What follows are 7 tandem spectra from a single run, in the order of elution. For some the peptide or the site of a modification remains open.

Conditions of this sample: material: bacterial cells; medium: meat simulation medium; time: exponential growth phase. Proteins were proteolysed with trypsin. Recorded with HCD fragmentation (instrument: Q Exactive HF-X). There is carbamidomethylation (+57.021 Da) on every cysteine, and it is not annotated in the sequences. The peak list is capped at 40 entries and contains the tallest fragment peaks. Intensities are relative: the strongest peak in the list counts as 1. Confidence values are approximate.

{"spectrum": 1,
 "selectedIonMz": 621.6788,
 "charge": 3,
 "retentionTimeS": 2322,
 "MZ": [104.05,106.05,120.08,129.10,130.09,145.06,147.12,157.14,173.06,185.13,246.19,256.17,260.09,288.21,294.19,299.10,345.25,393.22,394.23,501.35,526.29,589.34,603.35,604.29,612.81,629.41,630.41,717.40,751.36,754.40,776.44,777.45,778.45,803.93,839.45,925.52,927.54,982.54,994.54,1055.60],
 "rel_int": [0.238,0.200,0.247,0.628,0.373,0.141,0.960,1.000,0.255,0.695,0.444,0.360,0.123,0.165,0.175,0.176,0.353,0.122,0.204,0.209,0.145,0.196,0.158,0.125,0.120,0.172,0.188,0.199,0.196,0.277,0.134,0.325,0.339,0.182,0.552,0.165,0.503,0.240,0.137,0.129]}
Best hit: ALAVNNSHQPLQTAEIR selected as M+1
ID confidence: 0.90
Annotation:
157.14,a2
185.13,b2
256.17,b3
288.21,y2
589.34,y5
717.40,y6
754.40,y13^2
803.93,y14^2
839.45,y15^2
927.54,y8
1055.60,y9

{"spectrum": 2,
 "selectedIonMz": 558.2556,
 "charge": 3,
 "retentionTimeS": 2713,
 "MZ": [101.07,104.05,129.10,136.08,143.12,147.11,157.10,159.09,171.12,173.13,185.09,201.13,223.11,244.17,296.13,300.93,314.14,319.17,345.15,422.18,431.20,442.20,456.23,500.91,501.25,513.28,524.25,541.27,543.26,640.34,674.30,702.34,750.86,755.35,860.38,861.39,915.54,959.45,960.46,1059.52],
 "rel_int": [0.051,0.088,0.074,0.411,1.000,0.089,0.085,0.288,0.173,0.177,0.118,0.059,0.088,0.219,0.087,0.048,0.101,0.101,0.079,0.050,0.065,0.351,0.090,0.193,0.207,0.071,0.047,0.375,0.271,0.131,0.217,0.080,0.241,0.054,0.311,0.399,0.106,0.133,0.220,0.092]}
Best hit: YSMQFDHYEEVPK
ID confidence: 0.40
Annotation:
104.05,imm M
136.08,imm Y
147.11,y1
223.11,a2
244.17,y2
755.35,y12^2

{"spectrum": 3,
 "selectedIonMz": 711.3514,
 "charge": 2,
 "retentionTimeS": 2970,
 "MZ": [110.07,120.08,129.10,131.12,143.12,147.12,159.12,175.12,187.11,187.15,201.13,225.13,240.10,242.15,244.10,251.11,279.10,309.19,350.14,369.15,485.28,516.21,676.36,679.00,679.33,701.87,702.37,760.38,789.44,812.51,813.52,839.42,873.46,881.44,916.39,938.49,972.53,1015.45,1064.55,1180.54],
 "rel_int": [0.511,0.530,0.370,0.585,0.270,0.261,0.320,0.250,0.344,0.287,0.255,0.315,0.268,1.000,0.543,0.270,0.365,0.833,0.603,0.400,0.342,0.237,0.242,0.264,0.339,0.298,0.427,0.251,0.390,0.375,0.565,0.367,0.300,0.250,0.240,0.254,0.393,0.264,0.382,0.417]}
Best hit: LQFETTHEGNVF
ID confidence: 0.35
Annotation:
110.07,imm H
120.08,imm F
225.13,b2-NH3
242.15,b2
1015.45,y9-H2O
1180.54,y10

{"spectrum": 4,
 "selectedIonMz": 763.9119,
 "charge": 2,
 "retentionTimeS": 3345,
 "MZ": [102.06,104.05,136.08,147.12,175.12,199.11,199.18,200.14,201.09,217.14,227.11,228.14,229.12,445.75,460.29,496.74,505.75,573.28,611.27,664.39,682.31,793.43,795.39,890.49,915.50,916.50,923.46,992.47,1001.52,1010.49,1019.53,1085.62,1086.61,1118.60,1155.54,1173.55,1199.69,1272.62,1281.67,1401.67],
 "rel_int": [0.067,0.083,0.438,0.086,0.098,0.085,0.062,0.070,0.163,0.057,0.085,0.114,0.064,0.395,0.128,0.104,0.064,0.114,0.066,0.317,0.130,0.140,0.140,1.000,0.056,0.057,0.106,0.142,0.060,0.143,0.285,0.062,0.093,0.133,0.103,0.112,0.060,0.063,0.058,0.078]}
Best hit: no peptide assigned

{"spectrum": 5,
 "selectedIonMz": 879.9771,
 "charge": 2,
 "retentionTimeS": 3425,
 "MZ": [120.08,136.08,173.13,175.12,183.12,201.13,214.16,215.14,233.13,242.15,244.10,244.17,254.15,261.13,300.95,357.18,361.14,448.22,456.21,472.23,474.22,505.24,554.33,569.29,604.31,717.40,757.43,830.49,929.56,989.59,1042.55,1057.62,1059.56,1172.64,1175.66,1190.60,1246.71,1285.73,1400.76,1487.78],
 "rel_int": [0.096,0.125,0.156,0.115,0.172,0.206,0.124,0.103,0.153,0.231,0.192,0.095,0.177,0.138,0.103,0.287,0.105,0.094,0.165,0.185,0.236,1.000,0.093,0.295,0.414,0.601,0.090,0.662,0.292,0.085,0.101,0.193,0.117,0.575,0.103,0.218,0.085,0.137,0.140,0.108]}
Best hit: LSASDIDQVILVGGS(fo)TR
ID confidence: 0.60
Also possible: LSASDIDQVILVGGST(fo)R [0.25]
Localization is not certain.
Annotation for the first candidate:
173.13,a2
175.12,y1
183.12,b2-H2O
201.13,b2
244.10,int DQ
244.17,a3
254.15,b3-H2O
357.18,int IDQ
361.14,int SASD
448.22,y4
474.22,b5
505.24,y5
604.31,y6
717.40,y7
830.49,y8
929.56,y9
1042.55,b10
1057.62,y10
1172.64,y11
1285.73,y12
1400.76,y13
1487.78,y14

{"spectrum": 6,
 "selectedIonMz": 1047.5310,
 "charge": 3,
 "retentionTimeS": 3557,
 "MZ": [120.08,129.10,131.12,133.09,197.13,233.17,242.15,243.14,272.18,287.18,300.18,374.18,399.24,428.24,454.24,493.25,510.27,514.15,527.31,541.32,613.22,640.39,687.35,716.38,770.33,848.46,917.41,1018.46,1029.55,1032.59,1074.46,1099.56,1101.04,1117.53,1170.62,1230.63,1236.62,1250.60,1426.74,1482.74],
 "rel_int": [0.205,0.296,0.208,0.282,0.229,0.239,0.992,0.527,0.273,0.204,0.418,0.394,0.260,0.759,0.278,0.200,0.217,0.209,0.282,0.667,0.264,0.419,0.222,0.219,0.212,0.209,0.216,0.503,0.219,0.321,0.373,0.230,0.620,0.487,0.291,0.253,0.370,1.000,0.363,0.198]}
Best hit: LQWLVPESNEKEMEPVIVTFSNDGSYK selected as M+1
ID confidence: 0.90
Annotation:
120.08,imm F
129.10,y1-H2O
197.13,int VP
242.15,b2
272.18,int WL-CO
300.18,int WL
399.24,int WLV
428.24,b3
454.24,y4
527.31,int QWLV
541.32,b4
640.39,b5
917.41,y8
1018.46,y9
1117.53,y10
1230.63,y11
1250.60,y22^2
1426.74,y13

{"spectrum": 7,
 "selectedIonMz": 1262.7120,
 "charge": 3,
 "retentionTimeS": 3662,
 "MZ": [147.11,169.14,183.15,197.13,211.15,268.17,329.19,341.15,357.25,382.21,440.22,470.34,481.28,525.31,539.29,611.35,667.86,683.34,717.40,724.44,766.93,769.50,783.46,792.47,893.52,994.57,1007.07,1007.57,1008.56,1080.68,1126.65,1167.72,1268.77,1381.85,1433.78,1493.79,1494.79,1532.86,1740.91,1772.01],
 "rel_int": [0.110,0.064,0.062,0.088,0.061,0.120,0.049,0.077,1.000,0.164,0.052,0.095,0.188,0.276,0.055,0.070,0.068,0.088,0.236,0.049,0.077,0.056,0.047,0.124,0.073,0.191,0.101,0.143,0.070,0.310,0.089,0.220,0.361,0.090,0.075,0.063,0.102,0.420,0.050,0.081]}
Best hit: KAEPVPAVTTPENVVPVANVSDSTITSPLTGELIPLK selected as M+2
ID confidence: 0.85
Annotation:
147.11,y1
169.14,int PV-CO
183.15,int PL-CO
197.13,int PV
211.15,int PL
268.17,int VPA
329.19,b3
341.15,int PEN
357.25,y3
382.21,int PVAN
440.22,int PENV
470.34,y4
481.28,int PVANV
525.31,b5
539.29,int PENVV
611.35,int PLTGEL
667.86,b13^2
717.40,b14^2
766.93,b15^2
769.50,y7
792.47,b8
893.52,b9
994.57,b10
1007.07,b20^2
1007.57,b20^2+i
1080.68,y10
1126.65,y22^2
1167.72,y11
1268.77,y12
1381.85,y13
1433.78,b14
1532.86,b15
1772.01,y17